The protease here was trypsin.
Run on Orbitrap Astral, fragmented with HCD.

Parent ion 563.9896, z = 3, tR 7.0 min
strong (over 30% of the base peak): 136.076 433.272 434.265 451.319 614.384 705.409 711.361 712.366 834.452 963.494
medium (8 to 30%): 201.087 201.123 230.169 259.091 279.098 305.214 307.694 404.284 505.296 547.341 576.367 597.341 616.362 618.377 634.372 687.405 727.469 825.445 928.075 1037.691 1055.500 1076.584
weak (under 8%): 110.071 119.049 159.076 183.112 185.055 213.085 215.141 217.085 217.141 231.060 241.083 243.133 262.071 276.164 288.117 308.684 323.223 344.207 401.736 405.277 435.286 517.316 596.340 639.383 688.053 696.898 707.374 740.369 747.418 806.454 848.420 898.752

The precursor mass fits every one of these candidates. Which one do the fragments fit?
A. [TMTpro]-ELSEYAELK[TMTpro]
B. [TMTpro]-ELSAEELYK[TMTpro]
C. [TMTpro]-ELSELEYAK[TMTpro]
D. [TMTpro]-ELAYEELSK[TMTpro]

Select B ([TMTpro]-ELSAEELYK[TMTpro]).

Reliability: secure
Identified fragments:
mz,ion
451.319,y1
614.384,y2
307.694,y2^2
727.469,y3
547.341,b2
634.372,b3
705.409,b4
834.452,b5
963.494,b6
1076.584,b7
616.362,b3-H2O
687.405,b4-H2O
806.454,a5
159.076,SA internal
183.112,LS-H2O internal
201.087,AE internal
201.123,LS internal
215.141,EL-CO internal
241.083,EE-H2O internal
243.133,EL internal
259.091,EE internal
288.117,SAE internal
136.076,Y immonium
305.214,cleaved tag